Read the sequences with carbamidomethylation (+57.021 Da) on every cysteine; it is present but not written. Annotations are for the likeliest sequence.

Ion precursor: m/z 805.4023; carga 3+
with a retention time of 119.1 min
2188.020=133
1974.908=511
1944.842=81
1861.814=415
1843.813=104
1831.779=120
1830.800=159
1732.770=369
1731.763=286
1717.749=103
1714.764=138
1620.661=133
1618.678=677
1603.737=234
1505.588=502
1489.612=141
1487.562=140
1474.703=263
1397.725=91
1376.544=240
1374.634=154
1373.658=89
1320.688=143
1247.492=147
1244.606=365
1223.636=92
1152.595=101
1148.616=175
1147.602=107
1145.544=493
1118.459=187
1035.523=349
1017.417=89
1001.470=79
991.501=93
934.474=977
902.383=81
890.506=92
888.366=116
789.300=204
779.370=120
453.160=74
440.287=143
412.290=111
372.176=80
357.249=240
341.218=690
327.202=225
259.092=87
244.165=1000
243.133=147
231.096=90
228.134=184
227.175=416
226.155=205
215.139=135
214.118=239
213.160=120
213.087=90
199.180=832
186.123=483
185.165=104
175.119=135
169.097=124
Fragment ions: int VL-CO = 185.165, int NV-CO = 186.123, a2 = 199.180, int ET-H2O = 213.087, int VL = 213.160, int NV = 214.118, int LE-CO = 215.139, y2-H2O = 226.155, b2 = 227.175, int IN = 228.134, int ET = 231.096, int LE = 243.133, y2 = 244.165, int EE = 259.092, int INV = 327.202, b3 = 341.218, y3 = 357.249, int LEE = 372.176, a4 = 412.290, b4 = 440.287, y10 = 1145.544, y11 = 1244.606, y12 = 1373.658, y13 = 1474.703, y14 = 1603.737, y15-H2O = 1714.764, y15 = 1732.770, y16-H2O = 1843.813, y16 = 1861.814, y17 = 1974.908, y19 = 2188.020
Putative IDs:
1. LINVLEEETEVGSERDEDLPK, almost certain, 99%
PTMs: none
Explained intensity: 58%
Cleavages seen: 12 of 20
Protein's organism: Schistosoma mansoni

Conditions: Organism: Schistosoma mansoni. Recorded for this sample: material: male head; time: adult, 45 days after mouse infection; sex: male. Digest: trypsin.